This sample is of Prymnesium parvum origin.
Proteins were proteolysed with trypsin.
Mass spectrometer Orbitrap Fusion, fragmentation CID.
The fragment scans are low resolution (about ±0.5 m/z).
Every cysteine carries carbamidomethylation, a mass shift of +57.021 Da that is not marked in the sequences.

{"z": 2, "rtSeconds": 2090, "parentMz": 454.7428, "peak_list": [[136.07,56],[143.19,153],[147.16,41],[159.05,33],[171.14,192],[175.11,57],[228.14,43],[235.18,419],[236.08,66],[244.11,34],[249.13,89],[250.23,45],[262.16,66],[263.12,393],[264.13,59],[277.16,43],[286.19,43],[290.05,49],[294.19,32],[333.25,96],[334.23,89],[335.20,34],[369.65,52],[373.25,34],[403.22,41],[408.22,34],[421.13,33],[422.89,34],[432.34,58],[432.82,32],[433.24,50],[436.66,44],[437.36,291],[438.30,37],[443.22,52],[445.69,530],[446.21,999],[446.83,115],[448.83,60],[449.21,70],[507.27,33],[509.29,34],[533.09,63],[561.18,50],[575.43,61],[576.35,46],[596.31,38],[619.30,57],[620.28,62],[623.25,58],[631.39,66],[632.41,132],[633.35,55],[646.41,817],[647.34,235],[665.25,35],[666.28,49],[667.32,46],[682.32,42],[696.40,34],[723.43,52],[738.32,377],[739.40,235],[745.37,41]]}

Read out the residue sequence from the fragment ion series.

Precursor m/z 454.7428 at 2+ works out to 907.471 Da neutral mass.

y ions: C-terminus first, starting mass water plus a proton (19.018):
y1 175.11: +156.09 = R
y2 262.16: +87.05 = S
y3 333.25: +71.09 = A
y5 575.43: +242.18 = possibly E + L/I, or K/Q + N
y6 646.41: +70.98 = A
y7 745.37: +98.96 = V
Gap between the last y ion and the whole peptide (MH+): 163.11 = Y

b series, reading in from the N-terminus, initial value a proton (1.007):
b2 263.12: +262.11 = possibly D + F, or D + M(+15.99), or M + M, or V + Y
b3 334.23: +71.11 = A
b5 576.35: +242.12 = possibly E + L/I, or K/Q + N
Delta mass, final b ion to full peptide (MH+ minus water): 314.12 = possibly K/Q + W

From these steps alone: YVA<gap 242.12>ASR.

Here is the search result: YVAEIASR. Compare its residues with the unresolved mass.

The gap of 242.12 is EI, calculated 242.127.
Total: 907.476 Da calculated, 907.471 Da from the precursor.

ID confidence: 0.99
Fragment assignments:
y1	175.11
a2	235.18
y2	262.16
b2	263.12
y3	333.25
b3	334.23
precursor-18^2	445.69
y5	575.43
b5	576.35
y6	646.41
y7	745.37